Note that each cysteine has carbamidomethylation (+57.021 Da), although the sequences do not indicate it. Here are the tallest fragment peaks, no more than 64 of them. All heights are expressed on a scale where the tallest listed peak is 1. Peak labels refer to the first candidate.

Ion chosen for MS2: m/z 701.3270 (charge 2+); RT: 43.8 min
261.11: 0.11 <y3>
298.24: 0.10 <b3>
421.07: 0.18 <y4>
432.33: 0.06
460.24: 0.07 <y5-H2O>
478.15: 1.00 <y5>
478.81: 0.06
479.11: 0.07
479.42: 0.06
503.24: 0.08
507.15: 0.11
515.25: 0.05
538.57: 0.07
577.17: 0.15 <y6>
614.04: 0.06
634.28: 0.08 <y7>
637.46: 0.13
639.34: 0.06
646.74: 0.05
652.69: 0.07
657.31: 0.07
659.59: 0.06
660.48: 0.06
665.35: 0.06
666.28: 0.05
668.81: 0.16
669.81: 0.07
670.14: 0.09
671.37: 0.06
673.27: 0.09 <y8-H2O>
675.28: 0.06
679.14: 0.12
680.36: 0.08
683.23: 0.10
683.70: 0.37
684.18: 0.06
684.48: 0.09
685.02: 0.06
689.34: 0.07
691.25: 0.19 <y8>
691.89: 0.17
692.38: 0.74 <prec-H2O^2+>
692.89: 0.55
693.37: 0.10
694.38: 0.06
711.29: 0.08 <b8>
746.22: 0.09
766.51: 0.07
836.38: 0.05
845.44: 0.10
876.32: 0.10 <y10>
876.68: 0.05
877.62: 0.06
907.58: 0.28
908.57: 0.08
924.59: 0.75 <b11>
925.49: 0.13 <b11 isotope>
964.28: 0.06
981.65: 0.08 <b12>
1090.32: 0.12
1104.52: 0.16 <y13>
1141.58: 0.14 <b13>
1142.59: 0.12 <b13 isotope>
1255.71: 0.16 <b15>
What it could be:
1. ILAGGNGQGGVGCGGQ, probability 0.99
PTMs: only the fixed ones
Chemical formula: C55H92N20O21S
Error: -5.1 ppm
Explained intensity: 50%
Backbone bonds with an ion: 9 of 15
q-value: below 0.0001
From protein: Uncharacterized protein (AB1Y20_004502, A0AB34IYX7)
Species: Prymnesium parvum
Precursor neutral mass: 1400.639 Da

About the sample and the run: Sample from Prymnesium parvum. Recorded for this sample: strain: 12B1; material: lyophilized cell pellet; extract: tryptic peptides (urea/SDS lysate). Proteolysis was carried out with trypsin. Run on Orbitrap Fusion, fragmented with CID. The fragment scans are low resolution (about ±0.5 m/z).